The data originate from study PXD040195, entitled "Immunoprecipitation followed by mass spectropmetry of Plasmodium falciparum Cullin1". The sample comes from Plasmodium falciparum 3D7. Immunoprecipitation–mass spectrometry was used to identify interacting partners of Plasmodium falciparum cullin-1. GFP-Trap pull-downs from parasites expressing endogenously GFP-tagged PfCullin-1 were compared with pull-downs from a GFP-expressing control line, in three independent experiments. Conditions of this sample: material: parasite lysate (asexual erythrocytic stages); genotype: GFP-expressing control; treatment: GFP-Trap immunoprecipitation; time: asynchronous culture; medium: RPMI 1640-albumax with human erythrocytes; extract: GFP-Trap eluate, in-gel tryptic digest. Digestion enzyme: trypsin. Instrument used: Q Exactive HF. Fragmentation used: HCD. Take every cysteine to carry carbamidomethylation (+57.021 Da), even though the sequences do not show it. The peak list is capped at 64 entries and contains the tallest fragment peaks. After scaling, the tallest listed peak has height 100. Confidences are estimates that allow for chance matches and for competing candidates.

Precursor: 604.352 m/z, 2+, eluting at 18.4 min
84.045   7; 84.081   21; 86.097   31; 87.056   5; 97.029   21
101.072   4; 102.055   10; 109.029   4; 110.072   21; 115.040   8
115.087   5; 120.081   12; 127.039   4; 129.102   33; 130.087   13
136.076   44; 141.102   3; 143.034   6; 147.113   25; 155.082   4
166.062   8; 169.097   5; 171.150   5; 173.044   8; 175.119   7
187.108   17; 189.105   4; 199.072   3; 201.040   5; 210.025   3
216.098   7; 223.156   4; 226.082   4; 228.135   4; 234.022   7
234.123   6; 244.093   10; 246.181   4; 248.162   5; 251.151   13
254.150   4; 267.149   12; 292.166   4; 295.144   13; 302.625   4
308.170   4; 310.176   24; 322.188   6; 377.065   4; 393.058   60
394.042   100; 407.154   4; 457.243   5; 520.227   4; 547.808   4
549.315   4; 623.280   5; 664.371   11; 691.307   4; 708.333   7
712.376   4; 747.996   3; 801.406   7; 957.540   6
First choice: LHGLLQHYVK 0.95
Elemental formula: C57H90N16O13; Explained intensity: 33%; Bond coverage: 5 of 9; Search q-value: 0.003; From protein: RNA helicase (PF3D7_0209800, Q9TY94); Location: 290-299; Species: Plasmodium falciparum; Measured neutral mass: 1206.689 Da
Fragment ions:
84.045   7 imm Q-17; 84.081   21 imm K-17; 86.097   31 imm L/I; 87.056   5 ?; 97.029   21 ?
101.072   4 imm Q; 102.055   10 ?; 109.029   4 ?; 110.072   21 imm H; 115.040   8 ?
115.087   5 ?; 120.081   12 ?; 127.039   4 ?; 129.102   33 y1-18; 130.087   13 y1-17
136.076   44 imm Y; 141.102   3 ?; 143.034   6 ?; 147.113   25 y1; 155.082   4 ?
166.062   8 ?; 169.097   5 ?; 171.150   5 ?; 173.044   8 ?; 175.119   7 ?
187.108   17 ?; 189.105   4 ?; 199.072   3 ?; 201.040   5 ?; 210.025   3 ?
216.098   7 ?; 223.156   4 a2; 226.082   4 ?; 228.135   4 ?; 234.022   7 ?
234.123   6 ?; 244.093   10 ?; 246.181   4 y2; 248.162   5 ?; 251.151   13 b2
254.150   4 ?; 267.149   12 ?; 292.166   4 ?; 295.144   13 ?; 302.625   4 ?
308.170   4 b3; 310.176   24 ?; 322.188   6 ?; 377.065   4 ?; 393.058   60 ?
394.042   100 ?; 407.154   4 ?; 457.243   5 ?; 520.227   4 ?; 547.808   4 y9^2
549.315   4 ?; 623.280   5 ?; 664.371   11 ?; 691.307   4 ?; 708.333   7 ?
712.376   4 ?; 747.996   3 ?; 801.406   7 ?; 957.540   6 y8